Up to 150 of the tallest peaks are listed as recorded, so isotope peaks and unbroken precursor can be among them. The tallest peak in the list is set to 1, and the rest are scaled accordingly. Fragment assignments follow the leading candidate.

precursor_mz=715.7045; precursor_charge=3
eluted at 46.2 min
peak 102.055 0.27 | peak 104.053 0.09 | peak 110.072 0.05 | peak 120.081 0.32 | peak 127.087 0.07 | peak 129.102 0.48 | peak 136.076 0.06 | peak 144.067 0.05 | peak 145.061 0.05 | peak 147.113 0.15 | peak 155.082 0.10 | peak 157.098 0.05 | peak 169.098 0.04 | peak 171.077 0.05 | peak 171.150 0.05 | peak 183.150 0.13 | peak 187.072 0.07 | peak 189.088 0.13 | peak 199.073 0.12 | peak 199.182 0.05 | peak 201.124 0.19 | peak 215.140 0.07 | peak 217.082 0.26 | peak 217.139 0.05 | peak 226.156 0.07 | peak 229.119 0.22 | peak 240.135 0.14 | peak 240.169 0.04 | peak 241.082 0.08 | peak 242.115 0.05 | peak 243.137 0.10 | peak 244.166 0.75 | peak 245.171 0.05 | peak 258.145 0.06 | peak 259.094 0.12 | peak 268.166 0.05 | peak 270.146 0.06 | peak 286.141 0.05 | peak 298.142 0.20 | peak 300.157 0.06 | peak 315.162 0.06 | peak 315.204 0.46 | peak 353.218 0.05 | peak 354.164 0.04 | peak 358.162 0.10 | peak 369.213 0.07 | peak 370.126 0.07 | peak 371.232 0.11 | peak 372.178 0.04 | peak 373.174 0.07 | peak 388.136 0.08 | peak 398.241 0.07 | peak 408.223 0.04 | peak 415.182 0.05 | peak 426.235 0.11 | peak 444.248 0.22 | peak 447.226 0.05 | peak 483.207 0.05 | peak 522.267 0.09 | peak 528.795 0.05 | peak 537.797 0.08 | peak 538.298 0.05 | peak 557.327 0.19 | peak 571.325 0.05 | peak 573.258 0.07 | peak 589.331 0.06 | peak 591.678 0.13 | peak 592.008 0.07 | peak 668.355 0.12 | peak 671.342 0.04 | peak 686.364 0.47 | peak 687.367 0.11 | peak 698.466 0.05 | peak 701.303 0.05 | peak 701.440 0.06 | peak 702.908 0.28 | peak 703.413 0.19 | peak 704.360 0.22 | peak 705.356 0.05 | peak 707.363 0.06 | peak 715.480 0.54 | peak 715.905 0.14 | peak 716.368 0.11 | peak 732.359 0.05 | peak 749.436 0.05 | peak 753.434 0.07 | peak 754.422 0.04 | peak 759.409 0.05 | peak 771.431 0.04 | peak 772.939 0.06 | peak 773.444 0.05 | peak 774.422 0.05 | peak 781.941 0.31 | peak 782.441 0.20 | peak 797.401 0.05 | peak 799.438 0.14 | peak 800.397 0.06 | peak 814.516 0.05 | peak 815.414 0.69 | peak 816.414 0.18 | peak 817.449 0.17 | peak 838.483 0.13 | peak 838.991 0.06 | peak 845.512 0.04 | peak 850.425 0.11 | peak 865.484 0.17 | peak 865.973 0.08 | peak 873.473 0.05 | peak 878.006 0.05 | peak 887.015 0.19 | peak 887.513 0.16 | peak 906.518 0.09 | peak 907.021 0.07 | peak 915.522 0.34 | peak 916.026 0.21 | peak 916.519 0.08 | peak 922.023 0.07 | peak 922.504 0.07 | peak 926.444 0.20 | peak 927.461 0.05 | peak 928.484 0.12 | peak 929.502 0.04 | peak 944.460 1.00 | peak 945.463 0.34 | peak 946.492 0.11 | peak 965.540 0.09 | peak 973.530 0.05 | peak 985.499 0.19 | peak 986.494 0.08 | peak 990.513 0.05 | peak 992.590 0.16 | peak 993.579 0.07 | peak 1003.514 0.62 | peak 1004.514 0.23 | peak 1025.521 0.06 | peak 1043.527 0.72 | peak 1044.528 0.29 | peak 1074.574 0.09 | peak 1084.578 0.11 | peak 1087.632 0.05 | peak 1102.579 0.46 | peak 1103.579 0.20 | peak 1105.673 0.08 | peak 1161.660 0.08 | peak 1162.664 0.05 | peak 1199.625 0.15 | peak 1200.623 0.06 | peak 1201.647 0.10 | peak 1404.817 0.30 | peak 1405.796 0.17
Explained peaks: y1 147.113 | y2 244.166 | y3 315.204 | y4 444.248 | y5 557.327 | y6 686.364 | y7 815.414 | y8 944.460 | y9 1043.527 | y9++ 522.267 | y11 1199.625 | b2 258.145 | b3 371.232 | b5 589.331 | b6 704.360 | b7 817.449 | b8 946.492 | b9 1003.514 | b10 1102.579 | b11 1201.647 | y1-H2O 129.102 | y2-H2O 226.156 | y4-H2O 426.235 | y6-H2O 668.355 | y7-H2O 797.401 | y8-H2O 926.444 | y9-H2O 1025.521 | b2-H2O 240.135 | b3-H2O 353.218 | b5-H2O 571.325 | b7-H2O 799.438 | b8-H2O 928.484 | b9-H2O 985.499 | b10-H2O 1084.578 | a1 102.055 | internal GV 157.098 | internal AP 169.098 | internal AD 187.072 | internal DL-CO 201.124 | internal DL 229.119 | internal EE-H2O 241.082 | internal EE 259.094 | internal EGV 286.141 | internal EAP 298.142 | internal ADL 300.157 | internal EEL-H2O 354.164 | internal DLE 358.162 | internal EEE-H2O 370.126 | internal EEL 372.178 | internal EEE 388.136 | internal DLEG 415.182 | internal IFAD 447.226 | imm(F) 120.081 | y2 iso1 245.171 | y6 iso1 687.367 | y7 iso1 816.414 | y8 iso1 945.463 | b9-H2O iso1 986.494 | b9 iso1 1004.514 | y9 iso1 1044.528 | b10 iso1 1103.579 | y11 iso1 1200.623
ID: EKIFADLEGVVEEELEAPK
Est. probability: 99%
Molecular formula: C96H153N21O34; Monoisotopic mass: 2144.0889 Da; Precursor error: +1.3 ppm; Share of listed intensity explained: 59%; Bond coverage: 16 of 18; Observed mass: 2144.092 Da; Residues the ladder does not order: E1-K2, F4-A5
Probable co-eluting peptide: DTVGPIGTPAMIFFVNKLPK, 3+, precursor 715.73. Ions: b2 217.082 | b4 373.174 | y8 992.590 | y9 1105.673 | y12 1404.817

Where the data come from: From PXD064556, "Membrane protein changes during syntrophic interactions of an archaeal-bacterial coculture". The study covers Nitratidesulfovibrio vulgaris str. Hildenborough and Methanococcus maripaludis S2. Sample conditions: treatment: monoculture; material: whole cells; medium: CCMA medium, anaerobic, 37 °C; time: stationary phase. Proteins were subjected to digestion with trypsin. MS/MS on Orbitrap Exploris 480, fragmentation by HCD.